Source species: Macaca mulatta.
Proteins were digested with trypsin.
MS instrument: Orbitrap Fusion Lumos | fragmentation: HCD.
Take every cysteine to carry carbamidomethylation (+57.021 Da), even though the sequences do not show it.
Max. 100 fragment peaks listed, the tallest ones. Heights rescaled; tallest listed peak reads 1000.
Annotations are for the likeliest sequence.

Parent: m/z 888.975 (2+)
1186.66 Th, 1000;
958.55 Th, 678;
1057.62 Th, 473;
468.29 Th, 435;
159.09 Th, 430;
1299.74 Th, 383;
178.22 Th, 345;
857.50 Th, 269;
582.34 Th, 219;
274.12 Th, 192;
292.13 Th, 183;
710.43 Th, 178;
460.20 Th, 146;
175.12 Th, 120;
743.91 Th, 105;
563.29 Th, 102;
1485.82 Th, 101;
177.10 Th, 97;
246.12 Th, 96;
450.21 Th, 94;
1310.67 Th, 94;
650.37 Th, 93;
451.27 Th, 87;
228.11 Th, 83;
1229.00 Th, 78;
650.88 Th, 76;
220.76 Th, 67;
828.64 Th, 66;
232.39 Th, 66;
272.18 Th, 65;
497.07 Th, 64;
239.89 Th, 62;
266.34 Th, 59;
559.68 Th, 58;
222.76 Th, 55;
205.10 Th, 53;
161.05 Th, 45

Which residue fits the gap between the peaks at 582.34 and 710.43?
A gap of 128.09 fits lysine (K), residue mass 128.09.

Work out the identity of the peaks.
159.09  W immonium
175.12  y1
177.10  a2
205.10  b2
274.12  b3-H2O
292.13  b3
451.27  y4-NH3
460.20  b4-H2O
468.29  y4
582.34  y5
710.43  y6
857.50  y7
958.55  y8
1057.62  y9
1186.66  y10
1299.74  y11
1485.82  y12

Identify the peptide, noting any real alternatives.
GFSWIEVTFKNPPVR 99%

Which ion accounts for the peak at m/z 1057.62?
At m/z 1057.62 the ion is y9, which denotes the last 9 residues (VTFKNPPVR), charge 1+.

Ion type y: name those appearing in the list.
y1, y4, y5, y6, y7, y8, y9, y10, y11 and y12.

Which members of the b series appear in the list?
b2 and b3.

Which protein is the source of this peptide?
Inter-alpha-trypsin inhibitor heavy chain 4 (ITIH4, F7GAG4), residues 790 to 804 (not unique: other genes encoding it, 1).